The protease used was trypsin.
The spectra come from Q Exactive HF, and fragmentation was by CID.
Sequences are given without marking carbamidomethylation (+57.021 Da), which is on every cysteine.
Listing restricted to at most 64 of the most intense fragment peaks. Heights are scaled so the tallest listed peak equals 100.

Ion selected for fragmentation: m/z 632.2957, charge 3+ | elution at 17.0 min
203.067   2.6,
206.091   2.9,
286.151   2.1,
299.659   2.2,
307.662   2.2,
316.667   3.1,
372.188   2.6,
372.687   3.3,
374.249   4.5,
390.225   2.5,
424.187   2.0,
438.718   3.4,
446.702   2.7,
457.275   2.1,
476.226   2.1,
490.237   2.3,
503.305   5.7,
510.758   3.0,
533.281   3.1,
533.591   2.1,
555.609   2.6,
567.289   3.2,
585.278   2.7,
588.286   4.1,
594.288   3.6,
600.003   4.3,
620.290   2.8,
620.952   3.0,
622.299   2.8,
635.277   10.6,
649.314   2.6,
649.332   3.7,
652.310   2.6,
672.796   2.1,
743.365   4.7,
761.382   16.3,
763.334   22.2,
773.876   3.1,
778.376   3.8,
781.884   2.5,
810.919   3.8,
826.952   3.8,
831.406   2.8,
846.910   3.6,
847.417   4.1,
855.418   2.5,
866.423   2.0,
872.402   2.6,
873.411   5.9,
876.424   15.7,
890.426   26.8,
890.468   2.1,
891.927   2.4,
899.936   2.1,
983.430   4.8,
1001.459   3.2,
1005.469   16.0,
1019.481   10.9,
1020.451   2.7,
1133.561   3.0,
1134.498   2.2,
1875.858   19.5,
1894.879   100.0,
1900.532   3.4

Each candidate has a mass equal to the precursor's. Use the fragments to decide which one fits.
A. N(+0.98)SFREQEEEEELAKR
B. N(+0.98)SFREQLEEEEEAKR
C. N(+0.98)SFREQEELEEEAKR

Pick B, N(+0.98)SFREQLEEEEEAKR. Matched fragment ions of the b and y series: 7 for A, 13 for B and 10 for C.

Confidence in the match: good, 95%
Ions assigned: 374.249 is y3, 316.667 is y5^2+, 761.382 is y6, 890.426 is y7, 1019.481 is y8, 846.910 is y13^2+, 203.067 is b2, 635.277 is b5, 763.334 is b6, 876.424 is b7, 438.718 is b7^2+, 1005.469 is b8, 1134.498 is b9, 307.662 is y5-18^2+, 743.365 is y6-18, 372.188 is y6-18^2+, 872.402 is y7-18, 873.411 is y7-17, 1001.459 is y8-18, 622.299 is y10-17^2+, 1894.879 is precursor, 847.417 is y13^2+ iso1